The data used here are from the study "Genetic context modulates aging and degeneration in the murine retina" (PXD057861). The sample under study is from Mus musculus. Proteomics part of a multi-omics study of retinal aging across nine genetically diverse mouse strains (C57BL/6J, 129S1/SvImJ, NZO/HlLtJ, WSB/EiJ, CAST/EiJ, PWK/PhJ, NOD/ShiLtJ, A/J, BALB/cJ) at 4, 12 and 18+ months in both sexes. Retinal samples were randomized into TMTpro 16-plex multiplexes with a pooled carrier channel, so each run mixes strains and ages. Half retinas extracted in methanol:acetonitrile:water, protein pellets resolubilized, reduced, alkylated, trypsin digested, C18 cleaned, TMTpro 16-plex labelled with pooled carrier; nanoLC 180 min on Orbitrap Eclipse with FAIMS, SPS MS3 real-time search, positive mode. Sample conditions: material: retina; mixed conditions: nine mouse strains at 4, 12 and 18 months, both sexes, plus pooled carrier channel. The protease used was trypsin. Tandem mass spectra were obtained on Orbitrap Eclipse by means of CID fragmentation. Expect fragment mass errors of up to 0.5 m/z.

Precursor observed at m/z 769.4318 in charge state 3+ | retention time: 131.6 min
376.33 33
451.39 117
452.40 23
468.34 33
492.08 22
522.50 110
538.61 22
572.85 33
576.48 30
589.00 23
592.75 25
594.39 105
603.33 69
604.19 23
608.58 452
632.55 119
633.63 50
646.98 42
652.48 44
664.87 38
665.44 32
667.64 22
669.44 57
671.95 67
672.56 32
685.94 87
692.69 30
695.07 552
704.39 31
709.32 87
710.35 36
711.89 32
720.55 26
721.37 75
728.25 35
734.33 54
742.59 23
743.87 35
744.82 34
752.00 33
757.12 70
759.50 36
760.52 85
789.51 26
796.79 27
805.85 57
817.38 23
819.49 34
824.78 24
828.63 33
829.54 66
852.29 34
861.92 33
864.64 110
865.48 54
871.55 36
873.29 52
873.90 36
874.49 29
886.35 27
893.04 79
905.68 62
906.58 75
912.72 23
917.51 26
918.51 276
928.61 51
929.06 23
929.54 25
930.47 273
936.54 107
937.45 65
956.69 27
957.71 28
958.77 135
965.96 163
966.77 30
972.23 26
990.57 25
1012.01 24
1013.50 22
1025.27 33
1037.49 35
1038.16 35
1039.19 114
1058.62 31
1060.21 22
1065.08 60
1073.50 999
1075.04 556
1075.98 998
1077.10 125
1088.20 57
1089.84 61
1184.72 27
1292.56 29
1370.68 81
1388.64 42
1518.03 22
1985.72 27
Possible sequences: unidentified